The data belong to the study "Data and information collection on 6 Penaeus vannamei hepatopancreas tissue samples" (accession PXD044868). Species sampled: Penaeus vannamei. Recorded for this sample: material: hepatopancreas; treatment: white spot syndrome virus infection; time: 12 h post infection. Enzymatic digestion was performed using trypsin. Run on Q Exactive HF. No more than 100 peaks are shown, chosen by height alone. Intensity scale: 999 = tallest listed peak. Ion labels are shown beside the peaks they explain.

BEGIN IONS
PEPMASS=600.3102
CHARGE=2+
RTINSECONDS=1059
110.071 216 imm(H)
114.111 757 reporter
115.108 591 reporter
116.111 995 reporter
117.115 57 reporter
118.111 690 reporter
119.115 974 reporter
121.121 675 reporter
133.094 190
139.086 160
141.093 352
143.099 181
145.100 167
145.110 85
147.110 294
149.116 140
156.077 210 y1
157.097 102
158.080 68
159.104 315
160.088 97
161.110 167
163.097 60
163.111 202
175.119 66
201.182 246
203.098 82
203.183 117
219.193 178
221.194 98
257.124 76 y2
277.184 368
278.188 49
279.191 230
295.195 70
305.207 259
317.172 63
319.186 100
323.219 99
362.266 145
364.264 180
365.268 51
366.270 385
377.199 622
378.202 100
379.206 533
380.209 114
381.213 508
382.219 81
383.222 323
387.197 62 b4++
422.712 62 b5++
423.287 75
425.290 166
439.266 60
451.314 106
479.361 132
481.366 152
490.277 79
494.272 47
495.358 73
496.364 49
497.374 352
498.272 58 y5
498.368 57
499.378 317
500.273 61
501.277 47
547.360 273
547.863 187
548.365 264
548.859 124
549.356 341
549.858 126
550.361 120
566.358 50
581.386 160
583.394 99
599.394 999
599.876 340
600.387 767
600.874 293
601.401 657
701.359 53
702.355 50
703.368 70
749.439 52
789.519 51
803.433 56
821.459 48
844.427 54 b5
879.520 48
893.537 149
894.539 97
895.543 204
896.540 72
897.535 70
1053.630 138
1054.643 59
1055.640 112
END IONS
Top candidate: [+304.2054]-EHMAAVTH
Estimated confidence: 60%
Other possibilities: another sequence or form, 40%
Precursor neutral mass: 1198.606 Da